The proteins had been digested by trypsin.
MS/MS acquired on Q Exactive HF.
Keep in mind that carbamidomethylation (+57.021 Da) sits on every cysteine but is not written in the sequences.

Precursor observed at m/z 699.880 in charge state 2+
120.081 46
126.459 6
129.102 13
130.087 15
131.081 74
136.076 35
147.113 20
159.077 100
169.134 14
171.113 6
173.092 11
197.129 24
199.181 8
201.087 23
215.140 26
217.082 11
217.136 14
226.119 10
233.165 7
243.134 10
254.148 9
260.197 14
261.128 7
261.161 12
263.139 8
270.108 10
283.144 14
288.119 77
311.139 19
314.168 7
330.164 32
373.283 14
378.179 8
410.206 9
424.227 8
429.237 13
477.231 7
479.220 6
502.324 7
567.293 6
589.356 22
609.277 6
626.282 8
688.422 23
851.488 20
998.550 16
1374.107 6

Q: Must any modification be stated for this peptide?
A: No modifications to list.

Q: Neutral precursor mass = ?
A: The calculation (m/z − 1.00728) × 2 returns 1397.745 Da.

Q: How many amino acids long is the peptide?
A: Number of residues: 12.

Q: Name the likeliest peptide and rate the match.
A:
1) SAEIFYVSELIK, 0.99

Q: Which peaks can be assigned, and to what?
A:
immonium F 120.081
y1-H2O 129.102
y1-NH3 130.087
a2 131.081
immonium Y 136.076
y1 147.113
b2 159.077
AE-CO internal 173.092
AE internal 201.087
EI-CO internal 215.140
SE internal 217.082
IF-CO internal 233.165
EI internal 243.134
y2 260.197
IF internal 261.161
YV internal 263.139
b3-H2O 270.108
FY-CO internal 283.144
b3 288.119
FY internal 311.139
AEI internal 314.168
SEL internal 330.164
y3 373.283
FYV internal 410.206
IFY internal 424.227
VSEL internal 429.237
y4 502.324
y5 589.356
y6 688.422
y7 851.488
y8 998.550

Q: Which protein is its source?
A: Uncharacterized protein (PMI0152, B4EU90, Proteus mirabilis), residues 18 to 29.

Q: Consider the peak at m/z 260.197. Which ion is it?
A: You are looking at y2 at m/z 260.197, which corresponds to the last 2 residues (IK), charge 1+.

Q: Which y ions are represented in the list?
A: y1, y2, y3, y4, y5, y6, y7 and y8.